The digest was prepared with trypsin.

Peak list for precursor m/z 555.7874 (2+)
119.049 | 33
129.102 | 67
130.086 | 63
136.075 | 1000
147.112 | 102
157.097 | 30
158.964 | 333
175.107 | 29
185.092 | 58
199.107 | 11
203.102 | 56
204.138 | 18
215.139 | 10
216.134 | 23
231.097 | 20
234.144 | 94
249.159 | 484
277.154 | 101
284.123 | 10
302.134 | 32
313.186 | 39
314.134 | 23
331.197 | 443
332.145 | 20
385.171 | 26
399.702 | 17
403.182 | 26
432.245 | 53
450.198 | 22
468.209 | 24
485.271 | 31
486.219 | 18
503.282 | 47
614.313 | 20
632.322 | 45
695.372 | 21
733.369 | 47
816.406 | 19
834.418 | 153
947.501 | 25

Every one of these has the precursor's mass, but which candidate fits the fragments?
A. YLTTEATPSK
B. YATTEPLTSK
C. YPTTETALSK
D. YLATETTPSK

YLTTEATPSK, listed as A.

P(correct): 99%
Peak labels: y1 147.112 | y2 234.144 | y3 331.197 | y4 432.245 | y5 503.282 | y6 632.322 | y7 733.369 | y8 834.418 | y9 947.501 | b2 277.154 | y1-H2O 129.102 | y1-NH3 130.086 | y2-H2O 216.134 | y3-H2O 313.186 | y5-H2O 485.271 | y6-H2O 614.313 | y8-H2O 816.406 | a2 249.159 | internal PS-CO 157.097 | internal TT-CO 175.107 | internal PS 185.092 | internal TP 199.107 | internal TT 203.102 | internal LT 215.139 | internal TE 231.097 | internal TEA-H2O 284.123 | internal TEA 302.134 | internal TTE-H2O 314.134 | internal TTE 332.145 | internal TTEA 403.182 | imm(Y) 136.075